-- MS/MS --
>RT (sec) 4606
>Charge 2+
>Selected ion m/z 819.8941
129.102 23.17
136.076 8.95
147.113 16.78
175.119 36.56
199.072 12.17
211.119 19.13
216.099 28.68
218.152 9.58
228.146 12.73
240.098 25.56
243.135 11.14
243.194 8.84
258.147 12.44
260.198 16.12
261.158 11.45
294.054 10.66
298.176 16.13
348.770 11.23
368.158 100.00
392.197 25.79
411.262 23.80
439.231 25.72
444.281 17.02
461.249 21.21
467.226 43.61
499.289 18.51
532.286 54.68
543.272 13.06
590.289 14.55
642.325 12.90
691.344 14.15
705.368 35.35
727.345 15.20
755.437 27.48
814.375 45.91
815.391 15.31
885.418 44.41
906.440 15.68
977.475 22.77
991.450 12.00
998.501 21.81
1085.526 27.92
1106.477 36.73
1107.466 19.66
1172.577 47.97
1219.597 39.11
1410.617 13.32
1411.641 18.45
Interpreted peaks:
y1 175.119
y4 461.249
y5 590.289
y6 727.345
y7 814.375
y8 885.418
y9 998.501
y10 1085.526
y10^2+ 543.272
y11 1172.577
b2 240.098
b3 368.158
b4 467.226
y2-H2O 228.146
y13-H2O^2+ 691.344
a4 439.231
int NT 216.099
Leading candidate: [Gln->pyro-Glu]-QQQVSSLASHENTAR
ID confidence: probable
Not ruled out: none close
PTMs: cyclisation to pyroglutamate on the N-terminus
Elemental formula: C66H107N23O26
Calculated monoisotopic mass: 1637.7758 Da
Precursor error: -1.3 ppm
Intensity explained: 47%
Backbone bonds with an ion: 11 of 14
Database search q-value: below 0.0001
Measured neutral mass: 1637.774 Da

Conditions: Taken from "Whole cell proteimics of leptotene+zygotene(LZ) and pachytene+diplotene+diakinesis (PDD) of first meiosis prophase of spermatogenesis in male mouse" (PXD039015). The sample under study is from Mus musculus. Enzyme: trypsin. Instrument and fragmentation method: Q Exactive Plus, HCD.